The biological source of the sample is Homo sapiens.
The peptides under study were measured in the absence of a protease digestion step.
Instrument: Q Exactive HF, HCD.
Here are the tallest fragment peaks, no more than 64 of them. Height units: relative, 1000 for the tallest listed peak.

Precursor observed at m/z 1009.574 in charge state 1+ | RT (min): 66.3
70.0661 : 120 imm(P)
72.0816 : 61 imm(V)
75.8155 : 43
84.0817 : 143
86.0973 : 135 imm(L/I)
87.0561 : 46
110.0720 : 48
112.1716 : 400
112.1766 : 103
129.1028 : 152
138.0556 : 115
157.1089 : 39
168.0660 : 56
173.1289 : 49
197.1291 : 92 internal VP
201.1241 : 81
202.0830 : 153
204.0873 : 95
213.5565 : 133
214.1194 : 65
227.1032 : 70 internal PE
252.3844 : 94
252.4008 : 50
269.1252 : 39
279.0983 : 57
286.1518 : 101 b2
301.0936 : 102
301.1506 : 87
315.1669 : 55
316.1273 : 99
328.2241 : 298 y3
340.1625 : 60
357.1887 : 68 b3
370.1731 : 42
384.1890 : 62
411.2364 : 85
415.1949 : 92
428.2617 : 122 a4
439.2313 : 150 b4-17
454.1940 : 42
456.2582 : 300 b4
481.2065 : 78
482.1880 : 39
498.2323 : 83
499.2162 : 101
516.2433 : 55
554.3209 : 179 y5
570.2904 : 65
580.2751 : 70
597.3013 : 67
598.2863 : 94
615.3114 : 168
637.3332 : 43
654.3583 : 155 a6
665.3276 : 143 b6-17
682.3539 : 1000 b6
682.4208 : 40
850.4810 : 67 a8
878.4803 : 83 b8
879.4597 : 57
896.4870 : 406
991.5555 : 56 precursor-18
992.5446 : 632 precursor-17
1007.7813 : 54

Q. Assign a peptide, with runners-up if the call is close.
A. REAVPEPVL
Estimated confidence: very high

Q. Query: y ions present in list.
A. y3 and y5.

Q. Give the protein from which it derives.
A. Transforming growth factor beta-1 proprotein (TGFB1, P01137), residues 141 to 149.

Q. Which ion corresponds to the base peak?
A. The ion b6 accounts for m/z 682.3539: the first 6 residues (REAVPE), charge 1+.

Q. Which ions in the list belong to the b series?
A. b2, b3, b4, b6 and b8.